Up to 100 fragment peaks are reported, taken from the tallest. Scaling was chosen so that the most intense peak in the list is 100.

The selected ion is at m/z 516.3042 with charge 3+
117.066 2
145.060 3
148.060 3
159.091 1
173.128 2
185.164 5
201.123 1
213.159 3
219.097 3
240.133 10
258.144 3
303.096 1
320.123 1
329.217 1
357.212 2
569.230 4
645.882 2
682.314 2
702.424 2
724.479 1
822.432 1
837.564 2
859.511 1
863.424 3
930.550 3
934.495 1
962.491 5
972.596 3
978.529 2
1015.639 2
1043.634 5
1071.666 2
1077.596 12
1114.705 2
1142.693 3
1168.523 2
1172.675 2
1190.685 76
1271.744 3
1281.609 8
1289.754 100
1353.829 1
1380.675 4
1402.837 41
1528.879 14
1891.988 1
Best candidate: GSLVIVRAGKISFAE [high, 99%]
Modified residues: none | Error: +1.9 ppm | Share of listed intensity explained: 78% | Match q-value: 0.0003 | Taxon: Bos taurus | Order not fixed by the main ion series: G1-S2, A8-F13
Peak identities:
  1289.754 y12
  1190.685 y11
  1402.837 y13
  1077.596 y10
  240.133 b3-H2O
  185.164 internal-LV-CO
  148.060 y1
  213.159 internal-LV
  258.144 b3
  145.060 b2
  1271.744 y12-H2O
  219.097 y2
  357.212 b4
  117.066 a2
  1172.675 y11-H2O
  173.128 internal-SL-CO
  978.529 y9
  329.217 a4
  822.432 y8
  201.123 internal-SL
Probable second peptide in the scan: DPQNNLVIFHRGDHVWD, 4+, precursor 516.25. Ions: y2 320.123, b5 569.230, b6 682.314, y9 1168.523, y10 1281.609, y11 1380.675

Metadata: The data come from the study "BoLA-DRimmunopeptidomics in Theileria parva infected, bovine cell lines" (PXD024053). The sample was prepared from Bos taurus. The peptides were analyzed without enzymatic digestion.